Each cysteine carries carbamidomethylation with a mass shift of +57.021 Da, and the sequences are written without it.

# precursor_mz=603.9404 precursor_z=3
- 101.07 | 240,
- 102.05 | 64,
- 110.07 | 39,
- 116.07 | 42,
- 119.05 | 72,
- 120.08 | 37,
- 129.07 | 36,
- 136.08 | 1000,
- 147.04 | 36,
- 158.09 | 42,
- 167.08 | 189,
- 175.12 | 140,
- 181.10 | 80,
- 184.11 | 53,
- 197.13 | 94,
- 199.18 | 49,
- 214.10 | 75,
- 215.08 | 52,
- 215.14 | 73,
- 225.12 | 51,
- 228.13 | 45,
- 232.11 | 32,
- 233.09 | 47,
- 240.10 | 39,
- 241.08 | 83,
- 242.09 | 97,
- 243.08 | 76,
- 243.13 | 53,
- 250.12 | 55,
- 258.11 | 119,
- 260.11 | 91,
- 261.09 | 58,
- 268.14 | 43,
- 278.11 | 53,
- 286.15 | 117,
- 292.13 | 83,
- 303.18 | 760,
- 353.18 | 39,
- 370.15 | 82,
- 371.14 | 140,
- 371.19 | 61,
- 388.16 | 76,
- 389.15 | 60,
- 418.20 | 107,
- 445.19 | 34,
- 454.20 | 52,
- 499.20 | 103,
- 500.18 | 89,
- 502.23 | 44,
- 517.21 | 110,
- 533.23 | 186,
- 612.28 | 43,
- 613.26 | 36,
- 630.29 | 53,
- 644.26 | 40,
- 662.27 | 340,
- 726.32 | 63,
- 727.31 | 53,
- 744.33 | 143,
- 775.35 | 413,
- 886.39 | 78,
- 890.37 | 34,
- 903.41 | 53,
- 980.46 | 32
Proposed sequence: QMQELNYQLEDDQR
Certainty: 0.99
Modifications: none
Chemical formula: C74H116N22O29S
Calculated mass: 1808.7999 Da
Precursor error: -0.3 ppm
Matched intensity: 82%
Bond coverage: 12 of 13
Observed mass: 1808.799 Da
Order taken from the database: Q1-M2
Peak assignments: a1 at 101.07, E immonium at 102.05, Y immonium at 136.08, y1-NH3 at 158.09, y1 at 175.12, internal EL-CO at 215.14, internal EL-H2O at 225.12, internal LN at 228.13, a2 at 232.11, internal QE-H2O at 240.10, b2-H2O at 242.09, b2-NH3 at 243.08, internal EL at 243.13, internal NY-CO at 250.12, internal QE at 258.11, b2 at 260.11, internal NY at 278.11, y2-NH3 at 286.15, internal YQ at 292.13, y2 at 303.18, internal QEL-H2O at 353.18, b3-H2O at 370.15, b3-NH3 at 371.14, internal QEL at 371.19, b3 at 388.16, internal MQE at 389.15, y3 at 418.20, b4-H2O at 499.20, b4-NH3 at 500.18, internal MQEL at 502.23, b4 at 517.21, y4 at 533.23, b5-H2O at 612.28, b5-NH3 at 613.26, b5 at 630.29, y5-H2O at 644.26, y5 at 662.27, b6-H2O at 726.32, b6 at 744.33, y6 at 775.35, y7-NH3 at 886.39, b7-NH3 at 890.37, y7 at 903.41

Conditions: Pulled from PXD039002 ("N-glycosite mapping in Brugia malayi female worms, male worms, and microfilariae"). Source organism: Brugia malayi. Experimental condition: material: whole worms; time: adult female; treatment: PNGase F deglycosylation in 18O water; extract: total tryptic peptides (no enrichment). Protease: trypsin. Which instrument and fragmentation? Q Exactive and HCD.